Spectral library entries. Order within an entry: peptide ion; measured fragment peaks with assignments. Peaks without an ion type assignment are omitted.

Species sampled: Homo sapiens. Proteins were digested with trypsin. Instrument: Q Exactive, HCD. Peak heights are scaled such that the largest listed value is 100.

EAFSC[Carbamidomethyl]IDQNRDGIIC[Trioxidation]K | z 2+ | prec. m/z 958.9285
120.081   17 = immonium F; 129.102   6 = y1-18; 130.086   12 = y1-17; 133.043   3 = immonium C(cam); 147.113   33 = y1; 173.092   5 = a2; 183.076   3 = b2-18; 201.087   12 = b2; 248.070   4 = int(SC[Carbamidomethyl]); 298.106   100 = y2
330.144   5 = b3-18; 348.155   5 = b3; 411.190   41 = y3; 417.176   5 = b4-18; 476.180   3 = int(SC[Carbamidomethyl]ID); 514.234   3 = int(DQNR); 524.273   4 = y4; 577.206   3 = b5-18; 581.295   8 = y5; 696.323   7 = y6
852.424   7 = y7; 966.465   10 = y8; 1077.498   8 = y9-17; 1094.528   6 = y9; 1192.531   4 = y10-17; 1203.514   3 = b10-18; 1209.549   21 = y10; 1221.526   9 = b10; 1318.541   3 = b11-18; 1322.635   8 = y11
1336.557   10 = b11; 1393.580   5 = b12; 1478.665   10 = a13; 1482.664   5 = y12; 1488.653   7 = b13-18; 1506.661   19 = b13; 1569.697   7 = y13; 1591.750   10 = a14; 1601.736   8 = b14-18; 1619.747   19 = b14
Posterior probability: 0.90

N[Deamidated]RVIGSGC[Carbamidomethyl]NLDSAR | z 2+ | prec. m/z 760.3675
158.092   8 = y1-17; 175.119   35 = y1; 255.109   12 = b2-17; 272.135   10 = b2; 333.188   73 = y3; 354.176   11 = b3-17; 371.205   7 = b3; 694.344   4 = y13-17^2; 702.852   100 = y13^2; 751.363   33 = p-18^2
751.853   93 = p-17^2; 892.390   9 = y8; 959.434   7 = b9; 979.423   4 = y9; 1036.444   35 = y10; 1072.522   9 = b10; 1149.527   23 = y11; 1170.523   7 = b11-17; 1187.545   75 = b11; 1248.602   21 = y12
1345.616   12 = b13
Posterior probability: 0.99